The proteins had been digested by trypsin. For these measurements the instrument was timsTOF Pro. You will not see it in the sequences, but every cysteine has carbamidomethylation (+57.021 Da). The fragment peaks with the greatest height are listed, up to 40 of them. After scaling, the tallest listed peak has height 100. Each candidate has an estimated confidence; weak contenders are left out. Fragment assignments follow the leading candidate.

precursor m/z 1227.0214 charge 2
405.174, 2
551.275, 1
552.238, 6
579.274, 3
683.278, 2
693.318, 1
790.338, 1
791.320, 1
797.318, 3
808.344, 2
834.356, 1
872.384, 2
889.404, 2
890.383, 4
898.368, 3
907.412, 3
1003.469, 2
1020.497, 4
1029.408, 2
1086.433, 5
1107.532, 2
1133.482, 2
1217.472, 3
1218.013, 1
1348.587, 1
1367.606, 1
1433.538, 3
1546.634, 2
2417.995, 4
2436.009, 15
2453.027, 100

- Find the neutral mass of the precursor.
  With 1.00728 as the proton mass, (m/z − 1.00728) × 2 = 2452.028 Da.

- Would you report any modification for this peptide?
  No, none.

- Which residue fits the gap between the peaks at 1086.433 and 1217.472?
  The residue matching the gap of 131.039 is methionine (M), residue mass 131.040.

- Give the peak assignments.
  405.174 -> y(3), 552.238 -> y(4), 579.274 -> b(5), 683.278 -> y(5), 693.318 -> b(6), 790.338 -> b(7)-H2O, 791.320 -> b(7)-NH3, 797.318 -> y(6), 808.344 -> b(7), 889.404 -> b(8)-H2O, 890.383 -> b(8)-NH3, 898.368 -> y(7), 907.412 -> b(8), 1003.469 -> b(9)-NH3, 1020.497 -> b(9), 1029.408 -> y(8), 1086.433 -> y(9), 1107.532 -> b(10), 1217.472 -> y(10), 1218.013 -> precursor-H2O++, 1367.606 -> b(12), 1433.538 -> y(12), 1546.634 -> y(13), 2453.027 -> precursor

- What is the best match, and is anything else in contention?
  TSYNLNDVLSEMGMTNMFDDR
Certainty: 99%
Competing matches: none close

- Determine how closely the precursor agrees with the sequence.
  The m/z should be 1227.0245 in theory, so the error is -2.5 ppm.

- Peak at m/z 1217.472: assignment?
  The ion y(10) gives the peak at m/z 1217.472; it corresponds to the last 10 residues (MGMTNMFDDR), charge 1+.

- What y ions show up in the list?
  y3, y4, y5, y6, y7, y8, y9, y10, y12 and y13.

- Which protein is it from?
  Thyroxine-binding globulin (LOC116057271, A0A8D0DEB0, Sander lucioperca), residues 329 to 349.